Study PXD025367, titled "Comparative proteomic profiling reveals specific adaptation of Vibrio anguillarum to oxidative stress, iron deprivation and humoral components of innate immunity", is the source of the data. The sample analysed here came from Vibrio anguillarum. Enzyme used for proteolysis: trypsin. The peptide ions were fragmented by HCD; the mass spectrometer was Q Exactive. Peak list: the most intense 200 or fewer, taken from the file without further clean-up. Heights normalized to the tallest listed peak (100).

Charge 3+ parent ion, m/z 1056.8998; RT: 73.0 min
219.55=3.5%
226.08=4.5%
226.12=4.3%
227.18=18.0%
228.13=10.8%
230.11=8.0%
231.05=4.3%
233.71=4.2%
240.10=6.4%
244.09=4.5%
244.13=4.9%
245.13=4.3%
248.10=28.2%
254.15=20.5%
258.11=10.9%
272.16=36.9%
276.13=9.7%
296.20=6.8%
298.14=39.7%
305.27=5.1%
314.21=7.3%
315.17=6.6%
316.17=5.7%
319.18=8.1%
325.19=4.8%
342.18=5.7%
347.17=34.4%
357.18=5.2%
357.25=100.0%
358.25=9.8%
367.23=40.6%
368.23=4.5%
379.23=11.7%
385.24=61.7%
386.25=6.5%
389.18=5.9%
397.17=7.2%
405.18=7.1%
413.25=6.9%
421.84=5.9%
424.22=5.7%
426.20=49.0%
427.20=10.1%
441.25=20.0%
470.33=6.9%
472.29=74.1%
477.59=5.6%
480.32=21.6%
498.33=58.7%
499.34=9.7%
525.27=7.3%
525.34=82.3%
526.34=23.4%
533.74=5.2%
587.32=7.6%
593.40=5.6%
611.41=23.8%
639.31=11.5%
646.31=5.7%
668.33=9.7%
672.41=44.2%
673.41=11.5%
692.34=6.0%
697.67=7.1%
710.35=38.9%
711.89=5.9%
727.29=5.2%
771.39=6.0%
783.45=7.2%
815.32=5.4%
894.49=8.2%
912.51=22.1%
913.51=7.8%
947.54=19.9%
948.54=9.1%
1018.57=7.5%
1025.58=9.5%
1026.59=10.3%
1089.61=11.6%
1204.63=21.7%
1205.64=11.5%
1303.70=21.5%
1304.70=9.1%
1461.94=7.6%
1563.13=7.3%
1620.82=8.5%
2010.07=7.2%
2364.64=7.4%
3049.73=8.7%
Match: ILSALIGDELPAEQVNAMVDAAFQFPAPIK [0.99]
Theoretical neutral mass: 3167.6577 Da; Precursor mass error: +6.3 ppm; Share of listed intensity explained: 74%; Bonds covered: 16 of 29; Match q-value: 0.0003; Measured neutral mass: 3167.678 Da; Order taken from the database: G7-D8, P11-M18, F23-Q24, P26-A27, P28-K30
Assignments: 227.18: b2 | 228.13: internal-QV | 230.11: internal-EQ-CO | 240.10: internal-EQ-H2O | 245.13: internal-FP | 254.15: internal-LSA-H2O | 258.11: internal-EQ | 272.16: internal-LSA | 276.13: internal-FQ | 296.20: b3-H2O | 298.14: internal-PAE | 314.21: b3 | 316.17: internal-FPA | 342.18: internal-QVN | 347.17: internal-AFQ | 357.18: internal-EQV | 357.25: y3 | 358.25: y3 M+1 | 367.23: b4-H2O | 368.23: b4-H2O M+1 | 379.23: internal-PAPI | 385.24: b4 | 386.25: b4 M+1 | 405.18: internal-DAAF | 426.20: internal-PAEQ | 427.20: internal-PAEQ M+1 | 470.33: a5 | 480.32: b5-H2O | 498.33: b5 | 499.34: b5 M+1 | 525.27: internal-PAEQV | 525.34: y5 | 526.34: y5 M+1 | 593.40: b6-H2O | 611.41: b6 | 639.31: internal-PAEQVN | 672.41: y6 | 673.41: y6 M+1 | 783.45: b8 | 894.49: b9-H2O | 912.51: b9 | 913.51: b9 M+1 | 947.54: y8 | 948.54: y8 M+1 | 1018.57: y9 | 1025.58: b10 | 1026.59: b10 M+1 | 1089.61: y10 | 1204.63: y11 | 1205.64: y11 M+1 | 1303.70: y12 | 1304.70: y12 M+1